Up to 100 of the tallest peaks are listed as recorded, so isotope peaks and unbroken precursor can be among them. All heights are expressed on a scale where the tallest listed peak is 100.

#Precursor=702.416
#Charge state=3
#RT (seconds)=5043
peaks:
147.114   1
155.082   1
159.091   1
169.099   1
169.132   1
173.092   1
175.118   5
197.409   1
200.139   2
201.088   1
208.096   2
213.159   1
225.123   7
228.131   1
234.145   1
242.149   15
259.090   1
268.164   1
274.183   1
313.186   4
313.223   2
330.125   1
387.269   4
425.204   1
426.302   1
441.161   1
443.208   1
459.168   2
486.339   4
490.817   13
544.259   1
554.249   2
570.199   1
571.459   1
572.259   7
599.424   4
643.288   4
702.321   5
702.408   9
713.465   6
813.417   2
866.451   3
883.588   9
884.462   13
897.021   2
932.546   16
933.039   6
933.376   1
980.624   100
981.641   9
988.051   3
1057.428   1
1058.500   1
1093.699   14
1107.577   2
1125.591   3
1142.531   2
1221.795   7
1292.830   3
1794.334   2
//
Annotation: 175.12: y1 | 274.18: y2 | 387.27: y3 | 486.34: y4 | 599.42: y5 | 713.47: y6 | 883.59: y8 | 980.62: y9 | 490.82: y9^2 | 1093.70: y10 | 1221.80: y11 | 1292.83: y12 | 897.02: y16^2 | 932.55: y17^2 | 242.15: b2 | 313.19: b3 | 1125.59: b10 | 988.05: y18-NH3^2 | 225.12: b2-NH3 | 425.20: b4-NH3 | 554.25: b5-NH3 | 702.41: precursor^3 | 155.08: internal PG | 173.09: internal AE-CO | 200.14: internal AK | 201.09: internal AE | 213.16: internal LV | 259.09: internal EE | 268.16: internal IPG | 313.22: internal LAK | 459.17: internal AEEE
Match: LQAEEELAKIPGLNLVIVR
P(correct): 0.99
Molecular formula: C95H165N25O28 | Backbone bonds with an ion: 13 of 18 | Protein: NAD-dependent epimerase/dehydratase domain-containing protein (SMACR_05176, A0A8S8ZSL4) | Measured neutral mass: 2104.226 Da | Order taken from the database: L1-Q2, E4-L7, G12-L13

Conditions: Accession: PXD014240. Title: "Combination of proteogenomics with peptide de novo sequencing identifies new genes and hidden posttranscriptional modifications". Organism of origin: Sordaria macrospora. Experimental condition: strain: R19027 (wild type); genotype: wild type; genome: PRJNA391581; material: mycelium; time: 7 days; medium: BMM liquid medium; method: trypsin digestion, pH 8. Digestion was done with trypsin.